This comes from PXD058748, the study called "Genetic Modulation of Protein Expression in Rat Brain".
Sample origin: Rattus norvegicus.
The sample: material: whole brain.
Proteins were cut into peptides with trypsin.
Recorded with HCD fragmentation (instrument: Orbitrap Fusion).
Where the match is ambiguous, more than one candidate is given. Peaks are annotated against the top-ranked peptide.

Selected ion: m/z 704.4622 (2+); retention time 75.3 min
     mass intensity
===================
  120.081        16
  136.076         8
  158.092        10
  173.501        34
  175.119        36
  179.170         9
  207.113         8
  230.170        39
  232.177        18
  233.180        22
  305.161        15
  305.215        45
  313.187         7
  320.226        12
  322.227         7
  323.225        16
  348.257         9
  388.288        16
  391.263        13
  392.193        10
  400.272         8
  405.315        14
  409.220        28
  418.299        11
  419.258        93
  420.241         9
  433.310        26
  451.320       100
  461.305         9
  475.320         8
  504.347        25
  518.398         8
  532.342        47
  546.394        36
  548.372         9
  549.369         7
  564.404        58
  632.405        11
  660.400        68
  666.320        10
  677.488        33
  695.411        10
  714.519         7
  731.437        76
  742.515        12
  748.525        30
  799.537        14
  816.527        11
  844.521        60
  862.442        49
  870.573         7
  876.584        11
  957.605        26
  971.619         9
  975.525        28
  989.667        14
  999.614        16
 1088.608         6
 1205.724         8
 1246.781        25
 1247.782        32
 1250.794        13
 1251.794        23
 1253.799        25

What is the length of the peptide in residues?
Residues: 7.

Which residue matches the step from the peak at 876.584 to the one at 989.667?
The spacing comes out at 113.083. That corresponds to leucine or isoleucine (L/I), residue mass 113.084.

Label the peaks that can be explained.
y1 451.320
b1 419.258
b4 731.437
b3 660.400
b5 844.521
y2 564.404
b2 532.342
intact tag 305.215
y2-18 546.394
y3 677.488
y4 748.525
b6 957.605
y1-18 433.310
a2 504.347
y6 989.667
a1 391.263
a5 816.527
y5 876.584
a3 632.405
int IQA 313.187

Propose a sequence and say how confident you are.
1. [TMTpro]-NIQALLK[TMTpro] (confidence 0.85)
2. [TMTpro]-NLQAILK[TMTpro] (confidence 0.10)

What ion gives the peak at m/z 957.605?
m/z 957.605 is assigned as b6, that is, the first 6 residues (NIQALL), charge 1+.

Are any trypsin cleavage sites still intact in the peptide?
The peptide contains none.

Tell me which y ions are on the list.
y1, y2, y3, y4, y5 and y6.

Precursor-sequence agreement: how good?
Calculation gives m/z 704.4626, hence an error of -0.6 ppm.